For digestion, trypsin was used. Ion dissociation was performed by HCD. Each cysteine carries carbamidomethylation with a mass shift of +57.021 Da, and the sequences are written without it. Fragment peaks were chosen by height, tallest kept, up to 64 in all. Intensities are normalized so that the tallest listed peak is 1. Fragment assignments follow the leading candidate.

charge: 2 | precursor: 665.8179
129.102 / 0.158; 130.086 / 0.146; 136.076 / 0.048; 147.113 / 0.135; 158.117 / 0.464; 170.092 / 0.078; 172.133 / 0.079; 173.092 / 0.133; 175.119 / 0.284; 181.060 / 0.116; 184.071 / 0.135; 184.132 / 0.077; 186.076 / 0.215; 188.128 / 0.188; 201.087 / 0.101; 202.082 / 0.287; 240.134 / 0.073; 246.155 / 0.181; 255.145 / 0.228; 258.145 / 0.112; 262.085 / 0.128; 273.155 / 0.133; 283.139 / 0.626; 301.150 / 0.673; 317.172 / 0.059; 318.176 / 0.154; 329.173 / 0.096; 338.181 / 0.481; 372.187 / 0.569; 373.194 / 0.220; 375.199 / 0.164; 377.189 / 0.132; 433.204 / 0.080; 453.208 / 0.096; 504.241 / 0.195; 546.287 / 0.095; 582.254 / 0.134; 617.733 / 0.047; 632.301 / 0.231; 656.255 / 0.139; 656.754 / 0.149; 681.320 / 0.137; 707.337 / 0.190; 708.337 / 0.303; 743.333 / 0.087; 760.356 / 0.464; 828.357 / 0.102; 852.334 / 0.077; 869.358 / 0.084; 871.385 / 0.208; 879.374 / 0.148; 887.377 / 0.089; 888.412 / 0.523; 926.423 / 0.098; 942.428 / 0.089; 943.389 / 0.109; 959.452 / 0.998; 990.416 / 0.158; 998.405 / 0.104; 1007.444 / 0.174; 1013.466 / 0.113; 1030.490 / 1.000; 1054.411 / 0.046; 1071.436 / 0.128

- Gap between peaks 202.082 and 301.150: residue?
  The difference is 99.068, which corresponds to valine (V), residue mass 99.068.

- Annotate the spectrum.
  y1 +R: 175.119
y2 +A: 246.155
y3 +E: 375.199
y4 +E: 504.241
y5 +Q: 632.301
y6 +Q: 760.356
y7 +Q: 888.412
y8 +A: 959.452
y9 +A: 1030.490
b2 +(+43.01)-AS: 202.082
b3 +V: 301.150
b4 +A: 372.187
y6-NH3: 743.333
y7-NH3: 871.385
y8-NH3: 942.428
y9-NH3: 1013.466
b2-H2O: 184.071
b3-H2O: 283.139
a3: 273.155
internal EA-CO: 173.092
internal EA: 201.087
internal SVA-H2O: 240.134
internal SVA: 258.145

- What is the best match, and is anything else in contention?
  (+43.01)-ASVAAQQQEEAR [near certain]

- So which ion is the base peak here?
  The peak at m/z 1030.490 is assigned to y9, which represents the last 9 residues (AAQQQEEAR), charge 1+.

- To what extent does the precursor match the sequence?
  A theoretical m/z of 665.8209 puts the error at -4.5 ppm.

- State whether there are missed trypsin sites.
  Missed cleavages: none.

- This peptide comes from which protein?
  E3 ubiquitin-protein ligase ZNF598 (ZNF598, Q86UK7), residues 351 to 362.